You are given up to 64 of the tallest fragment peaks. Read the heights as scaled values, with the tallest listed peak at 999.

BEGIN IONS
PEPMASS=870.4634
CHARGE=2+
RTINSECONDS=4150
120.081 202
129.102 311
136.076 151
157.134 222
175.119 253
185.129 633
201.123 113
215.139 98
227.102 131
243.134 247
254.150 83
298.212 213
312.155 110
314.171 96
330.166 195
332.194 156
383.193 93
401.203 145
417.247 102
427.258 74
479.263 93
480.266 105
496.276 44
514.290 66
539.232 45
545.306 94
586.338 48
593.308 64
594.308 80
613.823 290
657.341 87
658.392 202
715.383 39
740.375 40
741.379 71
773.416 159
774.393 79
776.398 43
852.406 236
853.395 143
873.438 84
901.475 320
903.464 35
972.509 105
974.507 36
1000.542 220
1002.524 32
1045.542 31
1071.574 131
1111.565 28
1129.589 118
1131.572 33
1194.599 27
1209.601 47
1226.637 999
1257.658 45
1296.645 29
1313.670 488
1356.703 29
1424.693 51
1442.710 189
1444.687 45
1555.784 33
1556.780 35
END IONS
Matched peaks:
157.13: a2
175.12: y1
185.13: b2
215.14: internal LE-CO
227.10: internal PE
243.13: internal LE
298.21: b3
312.16: internal LES-H2O
314.17: internal ALE
330.17: internal LES
401.20: internal ALES
417.25: y3
427.26: b4
496.28: b5-H2O
514.29: b5
545.31: y4
613.82: y10++
657.34: y11++
658.39: y5
740.38: b7
773.42: y6
901.48: y7
1000.54: y8
1111.57: y9-H2O
1129.59: y9
1209.60: y10-NH3
1226.64: y10
1296.65: y11-NH3
1313.67: y11
1424.69: y12-H2O
1442.71: y12
1555.78: y13
1556.78: y13 iso1
What it could be:
- LALESPEVQDLQLER: 99%
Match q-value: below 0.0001; Order not shown by the fragments: L1-A2, L13-E14

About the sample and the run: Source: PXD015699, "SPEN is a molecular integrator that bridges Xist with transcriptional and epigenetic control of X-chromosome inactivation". Organism: Mus musculus. Conditions of this sample: material: nuclear extract; extract: GFP-trap immunoprecipitate. Proteins were subjected to digestion with trypsin. The mass spectrometer used was Q Exactive HF-X, with HCD as the fragmentation method.